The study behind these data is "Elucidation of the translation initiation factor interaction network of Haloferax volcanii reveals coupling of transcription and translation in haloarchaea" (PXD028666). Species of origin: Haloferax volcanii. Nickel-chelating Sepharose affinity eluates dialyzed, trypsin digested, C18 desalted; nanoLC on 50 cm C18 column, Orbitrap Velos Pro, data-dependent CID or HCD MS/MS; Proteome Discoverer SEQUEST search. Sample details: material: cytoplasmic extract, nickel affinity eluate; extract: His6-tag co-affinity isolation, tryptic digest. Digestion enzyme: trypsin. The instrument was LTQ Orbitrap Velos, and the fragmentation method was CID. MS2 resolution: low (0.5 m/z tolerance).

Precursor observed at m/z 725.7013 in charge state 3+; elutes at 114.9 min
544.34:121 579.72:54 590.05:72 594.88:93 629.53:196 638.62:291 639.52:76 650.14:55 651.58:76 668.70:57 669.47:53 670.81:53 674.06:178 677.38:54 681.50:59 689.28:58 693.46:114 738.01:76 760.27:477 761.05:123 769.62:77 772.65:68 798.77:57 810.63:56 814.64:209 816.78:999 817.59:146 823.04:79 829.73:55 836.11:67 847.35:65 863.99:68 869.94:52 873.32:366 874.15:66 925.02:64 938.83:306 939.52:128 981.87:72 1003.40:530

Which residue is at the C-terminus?
R (arginine).

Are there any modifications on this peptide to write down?
The answer is no.

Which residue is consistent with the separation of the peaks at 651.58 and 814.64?
The spacing of 163.06 matches tyrosine (Y), whose residue mass is 163.06.

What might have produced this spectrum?
AVEMILDGAPHGAVYSFLER
Confidence: almost certain, 99%

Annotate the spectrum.
816.78 y15++, 1003.40 y18++, 760.27 y14++, 873.32 y16++, 938.83 y17++, 638.62 y11++, 814.64 y6+, 629.53 a6+ or y11-H2O++, 674.06 y12++, 544.34 b5+, 693.46 y13-H2O++, 651.58 y5+, 590.05 y10++, 772.65 b7+, 681.50 b14++, 829.73 b8+

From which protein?
RNA-processing protein (FQA18_10295, A0A6C0UMS7), residues 146 to 165; it is shared, with other genes numbering 1.

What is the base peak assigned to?
Assignment for m/z 816.78: y15++, i.e. the last 15 residues (LDGAPHGAVYSFLER), charge 2+.

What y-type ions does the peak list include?
y5, y6, y10, y11, y12, y14, y15, y16, y17 and y18.